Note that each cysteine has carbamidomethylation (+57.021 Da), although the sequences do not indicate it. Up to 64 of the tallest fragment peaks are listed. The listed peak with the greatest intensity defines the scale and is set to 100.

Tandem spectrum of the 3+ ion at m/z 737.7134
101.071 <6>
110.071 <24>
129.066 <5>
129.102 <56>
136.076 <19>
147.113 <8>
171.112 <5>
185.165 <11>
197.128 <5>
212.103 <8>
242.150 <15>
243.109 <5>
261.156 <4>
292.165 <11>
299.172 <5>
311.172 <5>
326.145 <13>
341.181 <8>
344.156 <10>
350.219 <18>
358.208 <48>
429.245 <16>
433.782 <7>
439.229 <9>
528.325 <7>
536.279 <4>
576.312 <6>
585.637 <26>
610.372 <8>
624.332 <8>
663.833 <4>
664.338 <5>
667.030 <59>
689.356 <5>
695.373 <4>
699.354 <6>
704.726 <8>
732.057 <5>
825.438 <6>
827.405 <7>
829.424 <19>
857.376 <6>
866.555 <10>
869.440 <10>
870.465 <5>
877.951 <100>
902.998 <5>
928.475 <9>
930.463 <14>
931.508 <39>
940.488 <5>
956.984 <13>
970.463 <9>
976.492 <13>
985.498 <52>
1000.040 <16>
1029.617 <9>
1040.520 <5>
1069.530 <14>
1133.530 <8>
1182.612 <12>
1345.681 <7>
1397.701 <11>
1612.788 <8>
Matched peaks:
877.951  y17 2+
129.102  y1-H2O
985.498  y20 2+
358.208  y3
829.424  y16 2+
429.245  y4
242.150  b3
930.463  y9
976.492  y20-H2O 2+
956.984  y19 2+
439.229  b6-H2O
928.475  y18 2+
212.103  int PN
341.181  y3-NH3
147.113  y1
576.312  y5
101.071  a2
299.172  b4
171.112  int IG
129.066  b2
261.156  y2
536.279  b7-H2O
First choice: GAIGGTPPAFNRAAPGAEFAPNK
Match probability: 99%
Lower-ranked matches: nothing close
Mods: none; Calculated monoisotopic mass: 2210.1232 Da; Precursor mass error: -2.2 ppm; Share of listed intensity explained: 47%; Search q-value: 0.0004; Source protein: Non-POU domain-containing octamer-binding protein (NONO, Q15233); Peptide ends: one end was not made by the enzyme

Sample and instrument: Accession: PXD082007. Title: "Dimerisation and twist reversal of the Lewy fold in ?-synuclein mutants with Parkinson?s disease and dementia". Species: Homo sapiens. Sample conditions: material: brain; extract: sarkosyl-insoluble fraction; method: label-free LC-MS/MS, Q Exactive Plus. Digestion protease: trypsin. Fragmentation | HCD.